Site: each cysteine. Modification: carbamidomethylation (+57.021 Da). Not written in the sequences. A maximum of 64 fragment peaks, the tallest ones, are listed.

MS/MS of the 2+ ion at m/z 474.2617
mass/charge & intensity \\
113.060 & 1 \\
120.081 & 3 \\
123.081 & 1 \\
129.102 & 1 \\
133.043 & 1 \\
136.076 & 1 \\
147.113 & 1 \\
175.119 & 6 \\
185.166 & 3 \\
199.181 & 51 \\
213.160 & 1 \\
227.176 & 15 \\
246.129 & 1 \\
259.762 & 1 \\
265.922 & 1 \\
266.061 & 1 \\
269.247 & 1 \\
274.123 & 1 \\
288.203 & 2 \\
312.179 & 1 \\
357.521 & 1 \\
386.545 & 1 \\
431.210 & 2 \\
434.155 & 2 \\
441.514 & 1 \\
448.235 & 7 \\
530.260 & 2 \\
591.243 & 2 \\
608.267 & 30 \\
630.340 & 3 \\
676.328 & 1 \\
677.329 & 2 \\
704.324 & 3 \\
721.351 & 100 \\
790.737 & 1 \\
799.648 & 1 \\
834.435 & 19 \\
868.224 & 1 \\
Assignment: IILCCLR
Conf.: 0.99
PTMs: only the fixed ones
Chemical formula: C40H74N12O10S2
Calculated monoisotopic mass: 946.5092 Da
Species: Plasmodium berghei
Precursor neutral mass: 946.509 Da
Order not fixed by the main ion series: none
Ions assigned:
| m/z | ion |
|---|---|
| 133.043 | immonium C(cam) |
| 175.119 | y1+ |
| 199.181 | a2+ |
| 227.176 | b2+ |
| 246.129 | int. LC-CO |
| 274.123 | int. LC |
| 288.203 | y2+ |
| 431.210 | y3-NH3+ |
| 434.155 | int. LCC |
| 448.235 | y3+ |
| 591.243 | y4-NH3+ |
| 608.267 | y4+ |
| 704.324 | y5-NH3+ |
| 721.351 | y5+ |
| 834.435 | y6+ |

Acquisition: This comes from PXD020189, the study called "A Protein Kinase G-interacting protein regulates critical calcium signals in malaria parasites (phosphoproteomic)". The biological source of the sample is Plasmodium berghei ANKA. The study examines how the cGMP-dependent protein kinase PKG controls calcium signals in malaria parasites through its partner protein ICM1. Phosphoproteomic analysis in Plasmodium berghei gametocytes maps a densely phosphorylated ICM1 region whose phosphorylation depends on PKG activity. Sample details: strain: ANKA. Digest: trypsin. The instrument was Orbitrap Fusion Lumos.